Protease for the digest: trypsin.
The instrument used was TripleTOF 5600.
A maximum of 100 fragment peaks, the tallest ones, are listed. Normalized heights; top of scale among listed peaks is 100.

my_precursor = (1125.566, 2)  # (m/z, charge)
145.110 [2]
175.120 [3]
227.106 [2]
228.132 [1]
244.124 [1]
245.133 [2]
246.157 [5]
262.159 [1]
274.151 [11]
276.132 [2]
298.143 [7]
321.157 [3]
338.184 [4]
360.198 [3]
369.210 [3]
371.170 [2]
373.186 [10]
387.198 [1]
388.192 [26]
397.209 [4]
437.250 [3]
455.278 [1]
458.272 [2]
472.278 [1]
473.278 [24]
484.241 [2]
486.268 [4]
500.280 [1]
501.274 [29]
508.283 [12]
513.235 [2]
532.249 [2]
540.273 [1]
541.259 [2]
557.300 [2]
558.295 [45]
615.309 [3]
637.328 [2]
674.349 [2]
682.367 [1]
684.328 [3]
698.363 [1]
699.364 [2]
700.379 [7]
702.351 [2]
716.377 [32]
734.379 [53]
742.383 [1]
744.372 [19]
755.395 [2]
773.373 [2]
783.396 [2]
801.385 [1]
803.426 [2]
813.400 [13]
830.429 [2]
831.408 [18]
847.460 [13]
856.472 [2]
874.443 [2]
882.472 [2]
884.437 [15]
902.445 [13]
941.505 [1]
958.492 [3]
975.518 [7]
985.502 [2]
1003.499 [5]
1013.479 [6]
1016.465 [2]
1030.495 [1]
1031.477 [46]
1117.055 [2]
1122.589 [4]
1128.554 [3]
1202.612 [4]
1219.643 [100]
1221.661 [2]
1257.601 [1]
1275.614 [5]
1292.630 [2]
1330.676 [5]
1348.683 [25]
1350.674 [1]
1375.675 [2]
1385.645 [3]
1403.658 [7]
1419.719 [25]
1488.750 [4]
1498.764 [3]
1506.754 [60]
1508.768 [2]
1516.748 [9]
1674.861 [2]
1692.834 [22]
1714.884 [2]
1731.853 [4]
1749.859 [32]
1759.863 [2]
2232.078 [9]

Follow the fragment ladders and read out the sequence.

The precursor sits at m/z 1125.566 with charge 2+, so the neutral mass is 2249.117 Da.

Here is the y series, read from the C-terminus and starting from water plus a proton (19.018):
y1 175.120: +156.102 = R
y2 338.184: +163.064 = Y
y3 437.250: +99.066 = V
y4 508.283: +71.033 = A
y5 637.328: +129.045 = E
y6 734.379: +97.051 = P
y7 847.460: +113.081 = L/I
y8 975.518: +128.058 = Q
y9 1122.589: +147.071 = F
y10 1219.643: +97.054 = P
y11 1348.683: +129.040 = E
y12 1419.719: +71.036 = A
y13 1506.754: +87.035 = S
y14 1692.834: +186.080 = W
y15 1749.859: +57.025 = G
Step from the final y ion to the whole peptide (MH+): 500.27 = an unassigned stretch

b-ion series, N-terminus onward, starting at 1.007 (a proton):
b1 274.151: +273.144 = E with the terminal +144.10
b2 388.192: +114.041 = N
b3 501.274: +113.082 = L/I
b4 558.295: +57.021 = G
b5 744.372: +186.077 = W
b6 831.408: +87.036 = S
b7 902.445: +71.037 = A
b8 1031.477: +129.032 = E
b10 1275.614: +244.137 = a gap, perhaps F + P, or L/I + M
b11 1403.658: +128.044 = Q
b12 1516.748: +113.090 = L/I

matched_peptide = [iTRAQ4plex]-ENLGWSAEPFQIPEAVYR; calculated_mass = 2249.124 Da. The mass differences alone cannot distinguish L from I.

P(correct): 99%
What each peak is:
y10 1219.643
y13 1506.754
y6 734.379
b8 1031.477
b4 558.295
y6-H2O 716.377
y15 1749.859
b3 501.274
b2 388.192
y12 1419.719
y11 1348.683
a3 473.278
y14 1692.834
b5 744.372
b6 831.408
b7-H2O 884.437
b7 902.445
b6-H2O 813.400
y7 847.460
y4 508.283
b1 274.151
internal-PFQ 373.186
b12 1516.748
y8 975.518
b11 1403.658
b8-H2O 1013.479
a1 246.157
b10 1275.614
y11-H2O 1330.676
y13-H2O 1488.750
y2 338.184
internal-PEAV 397.209
y10-NH3 1202.612
y9 1122.589
y15-H2O 1731.853
internal-PFQI 486.268
a2 360.198
y2-NH3 321.157
y8-NH3 958.492
b12-H2O 1498.764
y1 175.120
y3 437.250
b11-H2O 1385.645
b9 1128.554
cleaved tag 145.110
precursor-NH3++ 1117.055
y5 637.328
y7-NH3 830.429
b2-NH3 371.170
a11 1375.675
internal-FQ 276.132
internal-NL 228.132
b10-H2O 1257.601